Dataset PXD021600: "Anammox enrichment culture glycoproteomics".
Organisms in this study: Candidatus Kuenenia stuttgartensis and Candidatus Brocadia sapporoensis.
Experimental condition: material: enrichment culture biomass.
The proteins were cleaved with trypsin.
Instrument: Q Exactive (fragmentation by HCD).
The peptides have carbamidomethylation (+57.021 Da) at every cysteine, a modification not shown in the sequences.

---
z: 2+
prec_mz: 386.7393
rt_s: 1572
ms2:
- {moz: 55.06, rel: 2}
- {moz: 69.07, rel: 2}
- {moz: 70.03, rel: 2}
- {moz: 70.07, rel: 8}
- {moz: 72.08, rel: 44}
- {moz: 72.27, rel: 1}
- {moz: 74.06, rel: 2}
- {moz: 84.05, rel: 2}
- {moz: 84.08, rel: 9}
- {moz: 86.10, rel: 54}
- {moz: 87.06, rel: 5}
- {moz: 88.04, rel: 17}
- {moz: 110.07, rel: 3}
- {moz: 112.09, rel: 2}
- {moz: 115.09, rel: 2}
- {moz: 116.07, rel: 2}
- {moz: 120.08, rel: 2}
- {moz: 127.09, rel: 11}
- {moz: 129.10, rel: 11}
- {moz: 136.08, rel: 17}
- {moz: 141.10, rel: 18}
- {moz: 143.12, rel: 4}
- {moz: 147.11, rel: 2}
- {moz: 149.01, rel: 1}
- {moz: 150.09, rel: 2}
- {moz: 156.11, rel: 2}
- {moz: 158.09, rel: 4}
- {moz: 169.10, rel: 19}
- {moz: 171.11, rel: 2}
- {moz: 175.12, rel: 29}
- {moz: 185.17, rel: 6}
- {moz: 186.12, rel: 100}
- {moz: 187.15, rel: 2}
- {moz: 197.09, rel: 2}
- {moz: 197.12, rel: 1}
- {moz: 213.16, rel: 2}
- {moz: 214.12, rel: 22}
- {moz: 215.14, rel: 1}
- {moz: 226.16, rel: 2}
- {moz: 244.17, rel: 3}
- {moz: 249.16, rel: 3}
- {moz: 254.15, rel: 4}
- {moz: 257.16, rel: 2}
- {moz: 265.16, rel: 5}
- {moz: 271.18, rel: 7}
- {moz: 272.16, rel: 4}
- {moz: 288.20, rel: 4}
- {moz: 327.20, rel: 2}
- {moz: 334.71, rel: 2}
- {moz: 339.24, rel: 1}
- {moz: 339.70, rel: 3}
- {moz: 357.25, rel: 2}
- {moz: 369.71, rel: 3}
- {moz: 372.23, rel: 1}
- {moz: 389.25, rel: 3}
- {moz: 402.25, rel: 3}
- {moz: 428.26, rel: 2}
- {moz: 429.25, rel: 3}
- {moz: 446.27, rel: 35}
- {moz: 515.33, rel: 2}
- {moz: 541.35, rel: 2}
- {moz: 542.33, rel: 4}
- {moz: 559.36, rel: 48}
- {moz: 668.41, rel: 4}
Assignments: 175.12: y1; 288.20: y2; 389.25: y3; 446.27: y4; 559.36: y5; 214.12: b2; 327.20: b3; 158.09: y1-NH3; 271.18: y2-NH3; 372.23: y3-NH3; 428.26: y4-H2O; 429.25: y4-NH3; 541.35: y5-H2O; 542.33: y5-NH3; 197.09: b2-NH3; 87.06: a1; 186.12: a2; 143.12: int IG-CO; 171.11: int IG; 185.17: int VI-CO; 187.15: int TI-CO; 213.16: int VI; 215.14: int TI; 254.15: int IGT-H2O; 272.16: int IGT; 72.08: Imm-V; 74.06: Imm-T; 86.10: Imm-L/I; 112.09: Imm-R-NH3
Candidates, best first: {"NVIGTIR": "99%"}
Explained intensity: 70%
Cleavages seen: 5 of 6
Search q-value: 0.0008
Protein: Formate--tetrahydrofolate ligase (ftsH, Q1PUK7)
Observed mass: 771.464 Da